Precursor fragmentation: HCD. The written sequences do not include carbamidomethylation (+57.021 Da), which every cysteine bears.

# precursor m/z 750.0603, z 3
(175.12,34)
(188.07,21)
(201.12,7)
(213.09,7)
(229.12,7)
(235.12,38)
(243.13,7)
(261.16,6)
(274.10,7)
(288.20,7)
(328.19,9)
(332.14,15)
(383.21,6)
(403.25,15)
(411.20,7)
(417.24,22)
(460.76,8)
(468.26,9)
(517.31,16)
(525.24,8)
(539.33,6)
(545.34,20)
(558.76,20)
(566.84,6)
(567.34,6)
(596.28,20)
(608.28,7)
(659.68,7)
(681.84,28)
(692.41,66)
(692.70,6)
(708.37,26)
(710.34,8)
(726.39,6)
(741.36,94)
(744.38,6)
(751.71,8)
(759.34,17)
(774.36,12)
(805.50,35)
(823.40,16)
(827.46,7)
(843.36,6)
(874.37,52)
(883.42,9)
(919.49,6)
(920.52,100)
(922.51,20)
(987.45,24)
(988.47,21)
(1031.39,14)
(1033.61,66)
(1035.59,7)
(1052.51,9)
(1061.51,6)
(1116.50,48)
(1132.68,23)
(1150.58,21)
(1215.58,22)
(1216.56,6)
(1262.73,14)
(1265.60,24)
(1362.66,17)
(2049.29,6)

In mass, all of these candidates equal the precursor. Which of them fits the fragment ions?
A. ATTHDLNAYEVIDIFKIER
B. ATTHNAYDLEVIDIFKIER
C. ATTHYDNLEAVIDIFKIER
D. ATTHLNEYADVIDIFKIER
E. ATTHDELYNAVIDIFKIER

Option B. Per candidate, the matched b and y ions number 19 for A, 23 for B, 18 for C, 18 for D and 18 for E.

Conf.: 0.99
Ions assigned: y1 = 175.12 | internal-DL-CO = 201.12 | internal-DL = 229.12 | internal-LE = 243.13 | internal-VID = 328.19 | a4 = 383.21 | y6²⁺ = 403.25 | b4 = 411.20 | y3 = 417.24 | y7²⁺ = 460.76 | y8²⁺ = 517.31 | b5 = 525.24 | y4 = 545.34 | b10²⁺ = 558.76 | y9²⁺ = 566.84 | y9²⁺ M+1 = 567.34 | b6 = 596.28 | b11²⁺ = 608.28 | y5 = 692.41 | y17³⁺ = 692.70 | y18³⁺ = 726.39 | precursor-NH3³⁺ = 744.38 | b7 = 759.34 | y6 = 805.50 | b8 = 874.37 | y15²⁺ = 919.49 | y7 = 920.52 | b9 = 987.45 | y8 = 1033.61 | b10 = 1116.50 | y9 = 1132.68 | b11 = 1215.58